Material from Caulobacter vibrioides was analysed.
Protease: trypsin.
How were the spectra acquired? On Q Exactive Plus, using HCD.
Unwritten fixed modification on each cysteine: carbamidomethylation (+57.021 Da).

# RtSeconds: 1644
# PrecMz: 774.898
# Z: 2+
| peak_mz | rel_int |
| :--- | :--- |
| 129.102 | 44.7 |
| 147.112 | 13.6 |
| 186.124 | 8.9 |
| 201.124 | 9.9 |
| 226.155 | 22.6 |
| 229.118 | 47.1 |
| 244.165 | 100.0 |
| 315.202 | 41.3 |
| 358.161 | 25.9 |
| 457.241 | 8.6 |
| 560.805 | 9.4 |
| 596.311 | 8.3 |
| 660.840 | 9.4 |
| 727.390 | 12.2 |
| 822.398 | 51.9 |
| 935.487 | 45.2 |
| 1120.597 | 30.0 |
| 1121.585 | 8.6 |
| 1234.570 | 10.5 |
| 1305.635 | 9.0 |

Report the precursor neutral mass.
Using (m/z − 1.00728) × 2, the mass is 1547.781 Da.

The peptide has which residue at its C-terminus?
Lysine, written K.

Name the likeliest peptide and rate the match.
LDEAGKLGTSFDAPK (confidence 0.99)

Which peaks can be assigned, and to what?
129.10 = y1-H2O+, 147.11 = y1+, 186.12 = internal-GK, 201.12 = a2+, 226.16 = y2-H2O+, 229.12 = b2+, 244.17 = y2+, 315.20 = y3+, 358.16 = b3+, 560.81 = y11++, 596.31 = y12++, 660.84 = y13++, 727.39 = b7+, 822.40 = y8+, 935.49 = y9+, 1120.60 = y11+, 1305.64 = b13+

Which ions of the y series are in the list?
y1, y2, y3, y8, y9, y11, y12 and y13.

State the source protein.
Molybdopterin-guanine dinucleotide biosynthesis protein A (CCNA_02098, A0A0H3C9I1), residues 264 to 278.

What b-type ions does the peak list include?
b2, b3, b7 and b13.